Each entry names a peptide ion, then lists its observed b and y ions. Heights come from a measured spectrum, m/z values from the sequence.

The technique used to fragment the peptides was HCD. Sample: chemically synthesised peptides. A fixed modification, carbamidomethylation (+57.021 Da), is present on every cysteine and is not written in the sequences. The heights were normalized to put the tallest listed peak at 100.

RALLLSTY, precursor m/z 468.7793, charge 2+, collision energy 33
182.081 100 y1
228.146 2 b2
283.129 40 y2
341.230 17 b3
370.161 2 y3
454.314 86 b4
567.398 95 b5
654.430 50 b6
755.477 39 b7

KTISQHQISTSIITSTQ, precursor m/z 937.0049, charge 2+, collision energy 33
147.076 100 y1
230.150 5 b2
248.124 69 y2
335.156 9 y3
343.234 4 b3
430.266 2 b4
436.204 7 y4
468.767 24 b8(2+)
512.283 18 b9(2+)
549.288 7 y5
558.325 6 b5
562.807 8 b10(2+)
606.323 23 b11(2+)
662.865 8 b12(2+)
695.383 26 b6
823.442 26 b7
936.526 39 b8
937.484 13 y9

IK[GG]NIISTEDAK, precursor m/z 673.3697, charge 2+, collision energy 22
147.113 6 y1
218.150 16 y2
333.177 6 y3
356.229 35 b2
462.219 4 y4
470.272 19 b3
563.267 8 y5
583.356 27 b4
616.828 41 y10(2+)
650.299 47 y6
696.440 29 b5
763.383 46 y7
783.472 4 b6
876.467 20 y8
884.520 3 b7
990.510 100 y9
1013.563 4 b8
1128.589 14 b9
1199.627 6 b10
1232.648 3 y10

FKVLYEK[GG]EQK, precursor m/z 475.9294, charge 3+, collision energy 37
147.113 50 y1
275.171 44 y2
276.171 100 b2
375.239 82 b3
404.214 37 y3
469.733 4 y6(2+)
488.323 47 b4
646.352 75 y4
651.386 17 b5
775.394 36 y5
780.429 8 b6
938.458 47 y6
1051.542 18 y7
1150.610 3 y8

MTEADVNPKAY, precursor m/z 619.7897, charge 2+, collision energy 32
182.081 18 y1
233.095 34 b2
253.118 9 y2
362.138 9 b3
381.213 17 y3
433.175 4 b4
478.266 100 y4
548.202 7 b5
592.309 25 y5
647.271 3 b6
691.377 17 y6
761.313 2 b7
806.404 21 y7
877.441 38 y8
1006.484 35 y9
1107.532 18 y10

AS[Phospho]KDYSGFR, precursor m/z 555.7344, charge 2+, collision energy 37
175.119 12 y1
322.187 2 y2
379.209 16 y3
436.717 2 y7(2+)
466.241 50 y4
629.304 78 y5
744.331 100 y6
872.426 1 y7

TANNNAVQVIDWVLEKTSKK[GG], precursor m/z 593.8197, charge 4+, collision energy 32
173.092 9 b2
261.156 26 y1
389.251 8 y2
401.178 17 b4
474.280 8 y7(2+)
476.283 7 y3
487.608 2 y11(3+)
515.221 37 b5
523.814 9 y8(2+)
577.330 17 y4
586.258 62 b6
616.854 38 y9(2+)
674.367 72 y10(2+)
685.326 13 b7
705.425 25 y5
730.909 100 y11(2+)
780.443 66 y12(2+)
813.385 14 b8
834.468 24 y6
844.473 57 y13(2+)
894.007 16 y14(2+)
912.453 5 b9
929.525 5 y15(2+)
947.552 44 y7
1046.620 20 y8
1232.700 6 y9
1347.727 7 y10
1460.811 3 y11